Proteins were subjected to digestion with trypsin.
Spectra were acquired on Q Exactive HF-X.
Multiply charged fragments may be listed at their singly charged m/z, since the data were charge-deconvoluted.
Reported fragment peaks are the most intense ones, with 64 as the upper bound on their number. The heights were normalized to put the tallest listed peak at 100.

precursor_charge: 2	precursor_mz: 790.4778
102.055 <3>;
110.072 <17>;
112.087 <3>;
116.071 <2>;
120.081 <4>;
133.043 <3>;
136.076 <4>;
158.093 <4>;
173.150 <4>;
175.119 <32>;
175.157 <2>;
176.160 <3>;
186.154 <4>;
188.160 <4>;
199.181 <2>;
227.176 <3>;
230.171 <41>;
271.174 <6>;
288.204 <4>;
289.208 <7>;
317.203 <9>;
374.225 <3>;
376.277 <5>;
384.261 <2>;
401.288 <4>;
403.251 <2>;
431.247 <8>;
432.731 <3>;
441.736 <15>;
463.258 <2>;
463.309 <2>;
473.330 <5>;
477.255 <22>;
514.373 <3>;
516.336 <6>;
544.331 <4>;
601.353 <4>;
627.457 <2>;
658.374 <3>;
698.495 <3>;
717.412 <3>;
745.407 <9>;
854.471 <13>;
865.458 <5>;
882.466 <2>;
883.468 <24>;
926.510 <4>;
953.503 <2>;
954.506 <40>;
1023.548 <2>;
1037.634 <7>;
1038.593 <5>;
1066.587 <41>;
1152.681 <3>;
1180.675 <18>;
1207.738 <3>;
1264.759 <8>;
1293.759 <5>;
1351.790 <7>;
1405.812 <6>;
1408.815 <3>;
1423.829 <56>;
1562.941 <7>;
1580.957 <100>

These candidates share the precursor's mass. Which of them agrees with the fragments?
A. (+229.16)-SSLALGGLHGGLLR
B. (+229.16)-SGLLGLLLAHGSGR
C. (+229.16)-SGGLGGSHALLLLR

Selected: C, (+229.16)-SGGLGGSHALLLLR. The number of matched b and y ions is 5 for A, 4 for B and 18 for C.

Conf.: very high, 99%
Explained peaks: 230.171 cleaved tag, 1066.587 b10, 175.119 y1, 477.255 b9(2+), 110.072 immonium H, 441.736 b8(2+), 854.471 a8, 745.407 b7, 317.203 b1, 431.247 b3, 289.208 a1, 271.174 y2-17, 516.336 a4, 1038.593 a10, 288.204 y2, 601.353 b5, 544.331 b4, 158.093 y1-17, 401.288 y3, 658.374 b6, 698.495 y6, 374.225 b2, 432.731 b8-18(2+), 514.373 y4, 112.087 immonium R-17, 717.412 a7, 882.466 b8, 384.261 y3-17, 627.457 y5, 403.251 a3, 953.503 b9